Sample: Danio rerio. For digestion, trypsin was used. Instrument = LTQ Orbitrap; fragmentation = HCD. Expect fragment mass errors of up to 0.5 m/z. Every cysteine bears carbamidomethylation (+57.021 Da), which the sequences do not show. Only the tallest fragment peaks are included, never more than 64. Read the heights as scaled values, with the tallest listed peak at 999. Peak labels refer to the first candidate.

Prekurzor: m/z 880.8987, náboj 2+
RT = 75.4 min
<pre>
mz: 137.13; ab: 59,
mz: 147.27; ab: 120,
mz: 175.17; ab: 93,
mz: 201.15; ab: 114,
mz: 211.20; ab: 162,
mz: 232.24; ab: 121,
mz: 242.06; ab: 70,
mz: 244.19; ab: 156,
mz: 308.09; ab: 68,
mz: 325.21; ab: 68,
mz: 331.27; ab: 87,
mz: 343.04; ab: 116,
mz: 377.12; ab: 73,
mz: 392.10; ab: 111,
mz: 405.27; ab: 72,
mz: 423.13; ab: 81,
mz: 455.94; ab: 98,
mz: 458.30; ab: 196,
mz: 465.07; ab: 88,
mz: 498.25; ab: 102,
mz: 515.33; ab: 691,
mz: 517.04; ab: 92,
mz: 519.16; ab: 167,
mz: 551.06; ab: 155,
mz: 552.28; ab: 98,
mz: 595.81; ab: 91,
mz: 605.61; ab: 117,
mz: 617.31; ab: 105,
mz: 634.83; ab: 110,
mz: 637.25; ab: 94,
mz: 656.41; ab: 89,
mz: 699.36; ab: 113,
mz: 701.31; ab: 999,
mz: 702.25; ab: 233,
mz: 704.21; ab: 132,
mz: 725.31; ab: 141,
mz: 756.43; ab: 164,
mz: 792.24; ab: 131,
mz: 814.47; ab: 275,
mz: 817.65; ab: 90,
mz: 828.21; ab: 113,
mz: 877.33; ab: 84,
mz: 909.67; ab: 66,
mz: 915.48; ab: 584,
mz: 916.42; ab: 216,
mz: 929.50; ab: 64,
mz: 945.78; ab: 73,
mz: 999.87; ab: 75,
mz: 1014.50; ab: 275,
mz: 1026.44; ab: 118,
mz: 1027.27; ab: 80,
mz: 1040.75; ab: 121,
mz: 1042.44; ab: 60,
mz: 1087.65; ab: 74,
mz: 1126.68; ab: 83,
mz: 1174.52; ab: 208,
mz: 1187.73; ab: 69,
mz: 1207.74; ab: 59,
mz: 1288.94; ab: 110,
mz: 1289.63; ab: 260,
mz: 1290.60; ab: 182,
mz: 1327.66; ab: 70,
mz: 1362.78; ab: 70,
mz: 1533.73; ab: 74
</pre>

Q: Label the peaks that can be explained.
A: {"175.17": "y1", "232.24": "y2", "458.30": "y4", "515.33": "y5", "701.31": "y6", "814.47": "y7", "915.48": "y8", "1014.50": "y9", "1174.52": "y10", "1289.63": "y11", "343.04": "b3", "498.25": "y5-NH3", "211.20": "b2-H2O", "325.21": "b3-H2O", "929.50": "b8-H2O", "1042.44": "b9-H2O", "201.15": "a2", "702.25": "y6 13C", "916.42": "y8 13C", "1290.60": "y11 13C"}

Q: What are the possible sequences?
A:
1) EVNEDCVTIWGPEGR: 0.99

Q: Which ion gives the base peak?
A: m/z 701.31 is y6: the last 6 residues (WGPEGR), charge 1+.

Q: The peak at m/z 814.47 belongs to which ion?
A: mz=814.47; ion=y7; description=the last 7 residues (IWGPEGR), charge 1+

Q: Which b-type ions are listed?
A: b3.

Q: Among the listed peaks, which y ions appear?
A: y1, y2, y4, y5, y6, y7, y8, y9, y10 and y11.